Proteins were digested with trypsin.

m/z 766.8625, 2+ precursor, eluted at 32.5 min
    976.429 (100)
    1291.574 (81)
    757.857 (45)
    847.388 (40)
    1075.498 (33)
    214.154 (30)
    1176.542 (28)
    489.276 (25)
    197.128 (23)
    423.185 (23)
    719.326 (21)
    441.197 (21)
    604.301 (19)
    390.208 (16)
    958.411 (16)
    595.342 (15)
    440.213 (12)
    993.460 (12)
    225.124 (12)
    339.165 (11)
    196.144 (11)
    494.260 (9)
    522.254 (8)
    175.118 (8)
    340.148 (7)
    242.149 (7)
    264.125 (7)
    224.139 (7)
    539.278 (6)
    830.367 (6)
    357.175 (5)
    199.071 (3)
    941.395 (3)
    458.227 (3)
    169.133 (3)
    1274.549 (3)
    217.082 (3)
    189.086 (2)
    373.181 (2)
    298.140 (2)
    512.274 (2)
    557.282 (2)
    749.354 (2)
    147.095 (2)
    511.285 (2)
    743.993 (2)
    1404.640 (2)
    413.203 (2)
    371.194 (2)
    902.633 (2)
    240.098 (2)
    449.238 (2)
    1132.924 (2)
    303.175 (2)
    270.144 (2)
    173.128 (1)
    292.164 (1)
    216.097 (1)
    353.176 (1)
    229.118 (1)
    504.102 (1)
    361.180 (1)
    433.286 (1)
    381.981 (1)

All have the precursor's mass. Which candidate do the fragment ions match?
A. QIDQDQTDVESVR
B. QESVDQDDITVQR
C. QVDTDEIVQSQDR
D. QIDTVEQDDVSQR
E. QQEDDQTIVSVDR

(D)
Per candidate, the matched b and y ions number 6 for A, 3 for B, 2 for C, 14 for D and 3 for E.

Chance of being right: 99%
Fragment annotation: y1 at 175.118 | internal-DT-CO at 189.086 | internal-DT-H2O at 199.071 | a2 at 214.154 | internal-SQ at 216.097 | internal-DT at 217.082 | b2-H2O at 224.139 | b2-NH3 at 225.124 | internal-ID at 229.118 | b2 at 242.149 | y2 at 303.175 | b3-H2O at 339.165 | b3-NH3 at 340.148 | b3 at 357.175 | y3-NH3 at 373.181 | y3 at 390.208 | b4-H2O at 440.213 | b4-NH3 at 441.197 | b4 at 458.227 | y4 at 489.276 | b5-H2O at 539.278 | y5 at 604.301 | y6 at 719.326 | prec-H2O++ at 757.857 | y7-NH3 at 830.367 | y7 at 847.388 | y8-H2O at 958.411 | y8 at 976.429 | y9 at 1075.498 | y10 at 1176.542 | y11-NH3 at 1274.549 | y11 at 1291.574